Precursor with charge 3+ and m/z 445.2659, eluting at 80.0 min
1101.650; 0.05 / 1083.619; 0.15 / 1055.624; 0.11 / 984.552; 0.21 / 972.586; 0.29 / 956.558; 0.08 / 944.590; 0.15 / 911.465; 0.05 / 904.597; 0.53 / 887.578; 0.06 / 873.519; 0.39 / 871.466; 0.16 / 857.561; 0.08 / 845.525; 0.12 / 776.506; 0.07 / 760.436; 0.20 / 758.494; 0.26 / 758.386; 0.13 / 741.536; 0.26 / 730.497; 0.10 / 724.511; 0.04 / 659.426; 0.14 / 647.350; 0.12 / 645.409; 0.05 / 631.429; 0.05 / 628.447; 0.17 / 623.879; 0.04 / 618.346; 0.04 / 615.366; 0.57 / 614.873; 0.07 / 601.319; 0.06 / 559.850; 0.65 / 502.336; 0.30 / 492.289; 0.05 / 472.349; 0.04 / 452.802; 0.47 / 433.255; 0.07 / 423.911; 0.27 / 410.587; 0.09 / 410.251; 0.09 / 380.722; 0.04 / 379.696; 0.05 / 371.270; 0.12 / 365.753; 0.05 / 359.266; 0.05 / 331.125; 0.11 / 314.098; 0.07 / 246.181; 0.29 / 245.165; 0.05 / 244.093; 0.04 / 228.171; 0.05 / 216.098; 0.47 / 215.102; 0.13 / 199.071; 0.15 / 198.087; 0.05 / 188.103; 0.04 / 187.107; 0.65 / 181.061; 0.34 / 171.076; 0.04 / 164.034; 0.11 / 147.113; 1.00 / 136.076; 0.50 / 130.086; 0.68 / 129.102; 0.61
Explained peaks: y1-H2O = 129.102, y1-NH3 = 130.086, imm Y = 136.076, y1 = 147.113, internal-DV-CO = 187.107, a2 = 188.103, b2-H2O = 198.087, b2-NH3 = 199.071, internal-DV = 215.102, b2 = 216.098, y2-H2O = 228.171, internal-QD = 244.093, y2 = 246.181, b3-NH3 = 314.098, b3 = 331.125, y3 = 359.266, y6(2+) = 371.270, internal-YLR = 433.255, y7(2+) = 452.802, y4 = 472.349, y8(2+) = 502.336, y9(2+) = 559.850, y10-H2O(2+) = 614.873, y10-NH3(2+) = 615.366, y10(2+) = 623.879, y5 = 628.447, y6-NH3 = 724.511, y6 = 741.536, y7-NH3 = 887.578, y7 = 904.597
Call: SQDVYLRLLVK
Match confidence: very high, 99%
Close rivals: -
Modified residues: none | Calculated mass: 1332.7765 Da | Precursor error: -0.5 ppm | Intensity explained: 66% | Protein match: Large ribosomal subunit protein eL18 (LOC113498215, A0A7E5W030) | Location: 545-555 | Organism: Trichoplusia ni | Neutral mass: 1332.776 Da

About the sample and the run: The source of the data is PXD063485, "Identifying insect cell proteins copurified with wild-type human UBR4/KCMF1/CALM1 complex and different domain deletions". Material from Trichoplusia ni was analysed. Human UBR4/KCMF1/CALM1 E4 ubiquitin ligase complexes (wild type and deletions of the KCMF1 ZZ-DZB domain, the UBR4 BS2 domain or the UBR4 UBL domain) were purified from insect cells. LC-MS identified insect proteins that copurify with the complexes, looking for proteins lost on domain deletion. Digests with three proteases were used to map the native N-termini of the copurified proteins. Each run is a combined search result covering several complex variants. Peptides were produced with trypsin as the protease. Fragmentation: HCD; instrument: Orbitrap Exploris 480.